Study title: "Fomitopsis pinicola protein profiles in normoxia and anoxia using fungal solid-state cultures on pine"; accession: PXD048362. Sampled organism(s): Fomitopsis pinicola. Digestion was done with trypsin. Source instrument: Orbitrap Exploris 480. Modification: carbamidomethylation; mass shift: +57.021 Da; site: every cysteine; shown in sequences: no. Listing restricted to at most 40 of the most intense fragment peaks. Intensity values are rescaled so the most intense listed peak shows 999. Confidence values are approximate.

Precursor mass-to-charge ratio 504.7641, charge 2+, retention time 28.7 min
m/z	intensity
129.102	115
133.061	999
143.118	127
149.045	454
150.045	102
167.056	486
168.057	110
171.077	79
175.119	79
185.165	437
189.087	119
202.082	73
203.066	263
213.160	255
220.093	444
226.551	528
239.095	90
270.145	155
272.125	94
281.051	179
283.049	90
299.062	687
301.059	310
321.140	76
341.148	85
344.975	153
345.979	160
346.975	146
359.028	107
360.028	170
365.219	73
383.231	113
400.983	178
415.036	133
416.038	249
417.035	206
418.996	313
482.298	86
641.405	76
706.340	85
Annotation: 133.061 [y1 +N]; 220.093 [y2 +S]; 321.140 [y3 +T]; 213.160 [b2 +VL]; 202.082 [y2-H2O]; 203.066 [y2-NH3]; 383.231 [b4-H2O]; 482.298 [b5-H2O]; 185.165 [a2]
Putative peptide: VLTSVSTTSN, 75%
Observed mass: 1007.514 Da